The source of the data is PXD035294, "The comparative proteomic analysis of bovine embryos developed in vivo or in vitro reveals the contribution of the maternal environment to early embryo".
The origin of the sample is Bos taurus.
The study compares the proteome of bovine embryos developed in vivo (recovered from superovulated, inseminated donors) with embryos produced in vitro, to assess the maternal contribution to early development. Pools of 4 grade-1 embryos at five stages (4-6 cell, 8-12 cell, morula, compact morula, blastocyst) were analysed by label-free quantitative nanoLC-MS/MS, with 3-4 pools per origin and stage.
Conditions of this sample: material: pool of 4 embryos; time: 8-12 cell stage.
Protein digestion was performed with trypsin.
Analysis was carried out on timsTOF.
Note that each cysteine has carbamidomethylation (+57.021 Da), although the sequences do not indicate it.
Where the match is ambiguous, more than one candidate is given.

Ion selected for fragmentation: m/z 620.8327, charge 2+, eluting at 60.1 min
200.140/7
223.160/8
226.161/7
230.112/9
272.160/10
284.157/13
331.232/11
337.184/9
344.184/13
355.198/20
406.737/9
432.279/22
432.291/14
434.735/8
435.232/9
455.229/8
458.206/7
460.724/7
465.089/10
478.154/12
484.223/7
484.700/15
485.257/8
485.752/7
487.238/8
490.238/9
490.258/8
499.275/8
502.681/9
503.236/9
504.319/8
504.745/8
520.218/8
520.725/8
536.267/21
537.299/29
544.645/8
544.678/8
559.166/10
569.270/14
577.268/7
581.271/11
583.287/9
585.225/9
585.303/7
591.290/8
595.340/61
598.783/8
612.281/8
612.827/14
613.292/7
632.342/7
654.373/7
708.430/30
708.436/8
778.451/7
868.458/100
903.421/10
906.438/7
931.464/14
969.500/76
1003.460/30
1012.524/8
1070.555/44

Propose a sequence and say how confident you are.
GLTTCLYTALK
Probability correct: 0.99

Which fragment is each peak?
868.458 = y7, 969.500 = y8, 595.340 = y5, 1070.555 = y9, 708.430 = y6, 432.279 = y4, 355.198 = b4-H2O, 331.232 = y3, 272.160 = b3, 435.232 = y7^2 isotope, 434.735 = y7^2, 485.257 = y8^2

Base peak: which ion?
It is y7 at m/z 868.458: the last 7 residues (CLYTALK), charge 1+.

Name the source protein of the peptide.
PIWIL3 (PIWIL3, E1B838), residues 700 to 710.

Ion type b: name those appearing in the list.
b3.

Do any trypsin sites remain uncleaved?
No missed cleavages.